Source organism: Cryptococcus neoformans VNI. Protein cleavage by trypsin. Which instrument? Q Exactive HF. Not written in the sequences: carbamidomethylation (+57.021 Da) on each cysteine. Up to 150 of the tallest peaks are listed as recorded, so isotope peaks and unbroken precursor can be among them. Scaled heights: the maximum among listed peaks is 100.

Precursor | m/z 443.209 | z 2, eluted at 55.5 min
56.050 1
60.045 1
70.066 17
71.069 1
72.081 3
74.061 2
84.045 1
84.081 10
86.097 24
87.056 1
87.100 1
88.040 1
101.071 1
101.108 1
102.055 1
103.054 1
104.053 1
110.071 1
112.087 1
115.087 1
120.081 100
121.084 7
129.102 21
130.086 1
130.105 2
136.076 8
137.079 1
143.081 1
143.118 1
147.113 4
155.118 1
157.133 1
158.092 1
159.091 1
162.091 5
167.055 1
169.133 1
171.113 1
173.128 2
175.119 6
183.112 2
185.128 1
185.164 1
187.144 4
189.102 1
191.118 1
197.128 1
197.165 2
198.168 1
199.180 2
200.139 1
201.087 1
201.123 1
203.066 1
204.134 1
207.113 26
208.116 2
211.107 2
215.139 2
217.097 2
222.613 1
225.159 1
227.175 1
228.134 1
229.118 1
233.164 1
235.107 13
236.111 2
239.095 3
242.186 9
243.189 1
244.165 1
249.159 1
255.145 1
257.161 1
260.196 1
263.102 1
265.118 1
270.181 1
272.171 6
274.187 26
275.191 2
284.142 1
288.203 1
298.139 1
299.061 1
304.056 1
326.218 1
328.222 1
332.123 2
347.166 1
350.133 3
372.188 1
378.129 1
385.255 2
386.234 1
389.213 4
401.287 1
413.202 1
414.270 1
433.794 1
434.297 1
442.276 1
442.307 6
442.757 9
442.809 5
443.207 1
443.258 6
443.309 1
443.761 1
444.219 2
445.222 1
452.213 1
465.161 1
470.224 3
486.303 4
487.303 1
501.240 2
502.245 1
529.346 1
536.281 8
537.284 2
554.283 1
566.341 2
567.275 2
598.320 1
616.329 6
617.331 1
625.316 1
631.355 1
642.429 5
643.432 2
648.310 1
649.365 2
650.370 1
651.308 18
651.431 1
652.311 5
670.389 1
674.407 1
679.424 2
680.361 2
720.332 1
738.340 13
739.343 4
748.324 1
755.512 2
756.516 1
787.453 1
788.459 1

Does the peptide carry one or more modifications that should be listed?
Nope.

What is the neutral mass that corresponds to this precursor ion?
Computed: 884.403 Da. Method: (m/z − 1.00728) × 2.

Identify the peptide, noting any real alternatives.
FSDFDVR (confidence 99%)

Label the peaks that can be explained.
| m/z | ion |
|---|---|
| 175.119 | y_1 |
| 274.187 | y_2 |
| 389.213 | y_3 |
| 536.281 | y_4 |
| 651.308 | y_5 |
| 738.340 | y_6 |
| 235.107 | b_2 |
| 350.133 | b_3 |
| 158.092 | y_1-NH3 |
| 257.161 | y_2-NH3 |
| 372.188 | y_3-NH3 |
| 720.332 | y_6-H2O |
| 217.097 | b_2-H2O |
| 332.123 | b_3-H2O |
| 207.113 | a_2 |
| 443.207 | precursor²⁺ |
| 203.066 | int. SD |
| 263.102 | int. DF |
| 378.129 | int. DFD |
| 465.161 | int. SDFD |
| 60.045 | immonium S |
| 72.081 | immonium V |
| 88.040 | immonium D |
| 112.087 | immonium R-NH3 |
| 120.081 | immonium F |
| 121.084 | immonium F iso1 |
| 208.116 | a_2 iso1 |
| 236.111 | b_2 iso1 |
| 275.191 | y_2 iso1 |
| 537.284 | y_4 iso1 |
| 652.311 | y_5 iso1 |
| 739.343 | y_6 iso1 |
Likely also present: KILQLLR [z=2] - b_2 242.186, y_2 288.203, y_3 401.287, y_4 529.346, y_5 642.429, y_6 755.512